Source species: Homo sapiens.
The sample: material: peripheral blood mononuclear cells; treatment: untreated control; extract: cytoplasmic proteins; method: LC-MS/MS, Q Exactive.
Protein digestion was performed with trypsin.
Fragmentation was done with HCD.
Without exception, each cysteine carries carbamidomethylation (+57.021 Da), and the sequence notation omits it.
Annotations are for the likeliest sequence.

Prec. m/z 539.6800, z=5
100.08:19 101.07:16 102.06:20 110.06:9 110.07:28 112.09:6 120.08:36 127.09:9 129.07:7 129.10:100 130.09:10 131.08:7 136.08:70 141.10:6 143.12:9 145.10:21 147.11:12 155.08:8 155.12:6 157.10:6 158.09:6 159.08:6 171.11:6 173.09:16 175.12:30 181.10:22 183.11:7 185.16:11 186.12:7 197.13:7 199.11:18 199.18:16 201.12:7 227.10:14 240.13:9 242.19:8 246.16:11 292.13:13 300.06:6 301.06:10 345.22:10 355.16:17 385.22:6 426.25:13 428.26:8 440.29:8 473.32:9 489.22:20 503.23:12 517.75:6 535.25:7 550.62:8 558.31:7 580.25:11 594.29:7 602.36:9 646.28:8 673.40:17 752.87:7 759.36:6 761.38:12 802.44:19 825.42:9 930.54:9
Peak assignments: {"175.12": "y1 +R", "246.16": "y2 +A", "345.22": "y3 +V", "473.32": "y4 +K", "602.36": "y5 +E", "673.40": "y6 +A", "802.44": "y7 +E", "930.54": "y8 +K", "558.31": "y10^2 +GQ", "761.38": "y13^2 +ENY", "825.42": "y14^2 +K", "550.62": "y14^3", "173.09": "b2 +AT", "158.09": "y1-17", "752.87": "y13-17^2", "155.08": "b2-18", "145.10": "a2", "355.16": "int PEQ", "535.25": "int KENY", "101.07": "Imm-Q", "102.06": "Imm-E", "112.09": "Imm-R-17", "136.08": "Imm-Y"}
Plausible peptides:
- ATPEQYQ(+0.98)ILKENYGQKEAEKVAR [45%]
- ATPEQ(+0.98)YQILKENYGQKEAEKVAR [45%]
- ATPEQYQILKENYGQKEAEKVAR selected as M+1 [5%]
From protein: Farnesyl pyrophosphate synthase (FDPS, P14324); Residues: 344-366; Observed mass: 2693.364 Da